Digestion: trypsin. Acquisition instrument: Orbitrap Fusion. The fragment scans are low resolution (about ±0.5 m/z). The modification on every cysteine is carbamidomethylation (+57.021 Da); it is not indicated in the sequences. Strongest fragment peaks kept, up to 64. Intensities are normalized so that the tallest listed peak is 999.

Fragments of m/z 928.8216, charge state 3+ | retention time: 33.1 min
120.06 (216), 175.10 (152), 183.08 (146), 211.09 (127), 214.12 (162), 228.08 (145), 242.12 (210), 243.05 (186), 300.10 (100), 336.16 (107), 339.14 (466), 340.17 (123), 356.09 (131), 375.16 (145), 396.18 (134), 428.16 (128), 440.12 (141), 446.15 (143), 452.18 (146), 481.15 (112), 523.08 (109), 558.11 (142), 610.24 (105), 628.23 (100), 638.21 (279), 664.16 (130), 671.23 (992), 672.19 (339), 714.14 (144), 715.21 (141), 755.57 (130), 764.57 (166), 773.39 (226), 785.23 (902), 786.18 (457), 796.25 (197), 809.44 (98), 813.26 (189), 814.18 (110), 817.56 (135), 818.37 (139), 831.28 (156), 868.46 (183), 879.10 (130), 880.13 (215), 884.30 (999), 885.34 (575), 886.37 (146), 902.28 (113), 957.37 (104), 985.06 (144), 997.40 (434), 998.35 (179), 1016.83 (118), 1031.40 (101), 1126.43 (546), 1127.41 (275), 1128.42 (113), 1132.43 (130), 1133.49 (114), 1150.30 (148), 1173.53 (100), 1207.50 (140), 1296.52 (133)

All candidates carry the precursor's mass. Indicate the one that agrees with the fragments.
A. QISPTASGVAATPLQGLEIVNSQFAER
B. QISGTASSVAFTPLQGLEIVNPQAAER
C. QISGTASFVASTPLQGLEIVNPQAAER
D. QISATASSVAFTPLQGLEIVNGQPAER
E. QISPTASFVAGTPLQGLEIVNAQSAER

B
How many b and y ions does each candidate match? 3 for A, 17 for B, 15 for C, 3 for D and 5 for E.

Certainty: 0.99
Identified fragments:
120.06	Imm-F
175.10	y1
214.12	a2
242.12	b2
336.16	y6²⁺
375.16	y3
446.15	y4
558.11	b6
671.23	y6
672.19	y6 M+1
773.39	b16²⁺
785.23	y7
786.18	y7 M+1
813.26	b9-H2O
814.18	b9-H2O M+1
818.37	y15²⁺
831.28	b9
868.46	y16²⁺
884.30	y8
885.34	y8 M+1
902.28	b10
997.40	y9
998.35	y9 M+1
1031.40	b11-H2O
1126.43	y10
1127.41	y10 M+1
1132.43	b12-H2O
1133.49	b12-H2O M+1
1150.30	b12
1296.52	y12